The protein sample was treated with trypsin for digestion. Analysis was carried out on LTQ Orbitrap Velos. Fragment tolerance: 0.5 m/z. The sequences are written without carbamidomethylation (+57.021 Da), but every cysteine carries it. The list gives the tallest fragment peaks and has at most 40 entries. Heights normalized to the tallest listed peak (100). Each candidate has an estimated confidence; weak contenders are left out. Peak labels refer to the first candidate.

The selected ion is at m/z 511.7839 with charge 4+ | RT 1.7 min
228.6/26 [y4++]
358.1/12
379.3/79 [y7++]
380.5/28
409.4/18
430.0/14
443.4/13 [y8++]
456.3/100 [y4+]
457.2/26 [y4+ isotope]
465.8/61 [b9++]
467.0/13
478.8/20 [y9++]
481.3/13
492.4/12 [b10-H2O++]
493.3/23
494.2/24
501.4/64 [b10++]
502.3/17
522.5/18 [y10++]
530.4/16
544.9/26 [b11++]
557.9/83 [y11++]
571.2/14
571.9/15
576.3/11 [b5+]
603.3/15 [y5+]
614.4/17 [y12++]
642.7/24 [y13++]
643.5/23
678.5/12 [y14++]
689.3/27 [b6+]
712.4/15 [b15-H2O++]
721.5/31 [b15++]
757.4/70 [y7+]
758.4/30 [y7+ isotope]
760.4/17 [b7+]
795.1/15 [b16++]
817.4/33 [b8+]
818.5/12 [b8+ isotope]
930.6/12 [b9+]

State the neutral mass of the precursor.
2043.106 Da = 4 × (m/z − 1.00728).

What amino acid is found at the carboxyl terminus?
Arginine, R.

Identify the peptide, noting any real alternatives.
IFSDLLAGLASAQPGFPLAR (confidence 99%)

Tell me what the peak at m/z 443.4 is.
The ion y8++ accounts for m/z 443.4: the last 8 residues (QPGFPLAR), charge 2+.

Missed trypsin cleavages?
No, none.